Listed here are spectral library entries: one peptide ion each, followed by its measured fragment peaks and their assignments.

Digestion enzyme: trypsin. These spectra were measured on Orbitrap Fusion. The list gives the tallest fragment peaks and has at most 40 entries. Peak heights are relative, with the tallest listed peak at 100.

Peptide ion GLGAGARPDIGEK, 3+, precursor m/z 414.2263
(129.07,3) "int(GA)"; (129.10,15) "y1-H2O"; (130.09,12) "y1-NH3"; (136.08,5); (143.12,73) "a2"
(147.11,17) "y1"; (171.11,13) "b2"; (173.45,3); (175.12,4); (228.13,5) "b3"
(258.14,6) "y2-H2O"; (276.16,3) "y2"; (293.16,4); (301.13,5); (333.18,10) "y3"
(338.18,3) "b5-H2O"; (389.20,3) "b9-H2O^2+"; (408.22,5) "prec-H2O^3+"; (446.26,27) "y4"; (471.75,17) "y9^2+"
(490.73,5); (497.25,6); (501.25,10); (507.27,11) "y10^2+"; (514.24,4)
(518.27,2); (526.78,6) "y11-H2O^2+"; (535.78,100) "y11^2+"; (568.28,3); (625.30,40)
(630.29,6); (658.34,6) "y6"; (729.36,3); (738.39,7); (795.41,13) "b9"
(796.40,7); (843.40,8); (896.46,9); (924.45,22); (942.48,7)
Confidence in the match: secure, 99%

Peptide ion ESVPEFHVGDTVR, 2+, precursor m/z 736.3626
(129.10,2); (143.12,2); (175.12,3) "y1"; (181.06,3); (199.07,9) "b2-H2O"
(199.11,2) "int(PE-CO)"; (217.08,7) "b2"; (227.10,8) "int(PE)"; (252.13,2); (270.15,2)
(298.14,9) "b3-H2O"; (316.15,2) "b3"; (374.17,4) "int(PEF)"; (375.24,10) "y3"; (392.21,2) "y7^2+"
(465.74,7) "y8^2+"; (483.24,2); (511.23,3) "int(PEFH)"; (524.24,1) "b5-H2O"; (530.27,3) "y9^2+"
(547.29,19) "y5"; (560.78,2); (569.79,3) "y10-H2O^2+"; (578.79,100) "y10^2+"; (610.30,4) "int(PEFHV)"
(628.33,9) "y11^2+"; (646.35,14) "y6"; (671.30,1) "b6-H2O"; (718.36,2); (727.36,26) "prec-H2O^2+"
(782.35,2); (783.41,20) "y7"; (808.36,2) "b7-H2O"; (826.37,2) "b7"; (925.44,2) "b8"
(930.48,12) "y8"; (982.47,1) "b9"; (1059.52,6) "y9"; (1097.49,2) "b10"; (1156.57,38) "y10"
Confidence in the match: secure, 99%